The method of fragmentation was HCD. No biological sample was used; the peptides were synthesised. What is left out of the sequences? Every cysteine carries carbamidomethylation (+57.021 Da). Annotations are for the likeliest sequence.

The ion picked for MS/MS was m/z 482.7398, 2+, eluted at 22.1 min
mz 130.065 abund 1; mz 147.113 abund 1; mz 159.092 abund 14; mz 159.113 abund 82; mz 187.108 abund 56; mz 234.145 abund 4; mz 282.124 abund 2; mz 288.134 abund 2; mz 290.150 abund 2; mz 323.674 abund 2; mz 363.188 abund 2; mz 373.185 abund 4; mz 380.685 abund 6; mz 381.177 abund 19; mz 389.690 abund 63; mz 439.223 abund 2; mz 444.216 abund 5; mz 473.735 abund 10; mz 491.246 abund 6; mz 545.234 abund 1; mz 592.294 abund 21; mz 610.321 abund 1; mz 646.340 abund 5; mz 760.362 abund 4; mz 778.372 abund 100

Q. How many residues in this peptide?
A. 8 residues long.

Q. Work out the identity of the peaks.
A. {"147.11": "y1", "234.15": "y2", "363.19": "y3", "491.25": "y4", "592.29": "y5", "778.37": "y6", "389.69": "y6++", "439.22": "y7++", "187.11": "b2", "373.19": "b3", "288.13": "y5-NH3++", "760.36": "y6-H2O", "380.69": "y6-H2O++", "381.18": "y6-NH3++", "159.11": "a2", "473.74": "precursor-H2O++", "545.23": "int. WTQE", "159.09": "imm(W)"}

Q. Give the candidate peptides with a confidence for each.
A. SVWTQESK (99%)

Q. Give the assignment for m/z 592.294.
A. Peak m/z 592.294 -> y5: the last 5 residues (TQESK), charge 1+.

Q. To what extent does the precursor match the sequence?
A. The error is -1.2 ppm relative to the theoretical m/z of 482.7404.